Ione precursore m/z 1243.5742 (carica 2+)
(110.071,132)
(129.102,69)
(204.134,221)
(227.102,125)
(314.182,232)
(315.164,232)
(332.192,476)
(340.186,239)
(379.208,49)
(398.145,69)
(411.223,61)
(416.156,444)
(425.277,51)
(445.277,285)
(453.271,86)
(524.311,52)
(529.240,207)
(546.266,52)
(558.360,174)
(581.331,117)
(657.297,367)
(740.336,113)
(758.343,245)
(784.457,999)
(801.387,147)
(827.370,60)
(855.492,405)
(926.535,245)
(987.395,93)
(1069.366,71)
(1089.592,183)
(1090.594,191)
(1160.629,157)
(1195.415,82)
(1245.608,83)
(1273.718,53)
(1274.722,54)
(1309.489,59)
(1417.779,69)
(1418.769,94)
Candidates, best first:
#1 DYHLQTC[Trioxidation]C[Carbamidomethyl]GSLAYAAPELIQGK - very likely, 90%
Mods: trioxidation on C7 and carbamidomethylation on C8
Calculated monoisotopic mass: 2485.1254 Da
Cleavages seen: 15 of 21
Source protein: Maternal embryonic leucine zipper kinase (MELK, Q14680)
Precursor neutral mass: 2485.134 Da
Fragment assignments:
- 204.134: y2
- 332.192: y3
- 445.277: y4
- 558.360: y5
- 784.457: y7
- 855.492: y8
- 926.535: y9
- 1089.592: y10
- 1160.629: y11
- 1273.718: y12
- 1417.779: y14
- 416.156: b3
- 529.240: b4
- 657.297: b5
- 758.343: b6
- 1069.366: b8
- 129.102: y1-H2O
- 314.182: y3-H2O
- 315.164: y3-NH3
- 398.145: b3-H2O
- 740.336: b6-H2O
- 1195.415: b10-H2O
- 1309.489: b11-NH3
- 227.102: int PE
- 340.186: int PEL
- 379.208: int HLQ
- 411.223: int APEL
- 453.271: int PELI
- 581.331: int PELIQ
- 110.071: imm H
- 1090.594: y10 isotope
- 1274.722: y12 isotope

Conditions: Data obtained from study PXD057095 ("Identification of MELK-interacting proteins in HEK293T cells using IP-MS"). This one is from Homo sapiens. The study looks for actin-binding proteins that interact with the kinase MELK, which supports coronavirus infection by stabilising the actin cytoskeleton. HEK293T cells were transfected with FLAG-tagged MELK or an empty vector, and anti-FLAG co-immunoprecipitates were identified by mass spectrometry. Sample details: strain: HEK293T; material: cell lysate; extract: anti-FLAG immunoprecipitate, 3×FLAG peptide eluate; time: 48 h after transfection. The protease here was trypsin. Run on Q Exactive HF, fragmented with HCD.